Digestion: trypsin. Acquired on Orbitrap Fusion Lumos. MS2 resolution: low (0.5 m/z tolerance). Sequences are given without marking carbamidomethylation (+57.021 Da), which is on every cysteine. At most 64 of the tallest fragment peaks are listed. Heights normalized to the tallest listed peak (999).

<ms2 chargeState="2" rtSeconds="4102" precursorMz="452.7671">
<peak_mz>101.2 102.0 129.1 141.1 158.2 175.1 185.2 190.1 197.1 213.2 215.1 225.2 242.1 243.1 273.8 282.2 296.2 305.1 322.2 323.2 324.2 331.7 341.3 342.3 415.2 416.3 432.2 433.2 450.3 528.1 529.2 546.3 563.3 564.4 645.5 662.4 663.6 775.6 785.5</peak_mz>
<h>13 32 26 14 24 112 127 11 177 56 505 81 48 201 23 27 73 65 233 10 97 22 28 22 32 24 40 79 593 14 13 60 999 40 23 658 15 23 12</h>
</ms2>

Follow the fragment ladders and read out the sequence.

The neutral mass is 903.520 Da for the 2+ precursor at m/z 452.7671.

From the C-terminus, the y series, with water plus one proton (19.018) as its origin:
y1 175.1: +156.1 = R
y2 322.2: +147.1 = F
y3 450.3: +128.1 = K/Q
y4 563.3: +113.0 = L/I
y5 662.4: +99.1 = V
y6 775.6: +113.2 = L/I
What remains between the final y ion and the whole peptide (MH+)? 128.9 = E

Starting from a proton (1.007), the b series reads from the N-terminus:
b2 243.1: +242.1 = tentatively E + L/I, or K/Q + N, order unknown
b3 342.3: +99.2 = V

Peptide match ELVLQFR; calc. mass 903.518 Da. Note that the steps do not separate L from I or K from Q.

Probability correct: 99%
What each peak is:
mz,ion
102.0,a1
158.2,y1-NH3
175.1,y1
215.1,a2
225.2,b2-H2O
243.1,b2
282.2,y4^2
305.1,y2-NH3
322.2,y2
324.2,b3-H2O
331.7,y5^2
342.3,b3
432.2,y3-H2O
433.2,y3-NH3
450.3,y3
546.3,y4-NH3
563.3,y4
564.4,y4 M+1
645.5,y5-NH3
662.4,y5
775.6,y6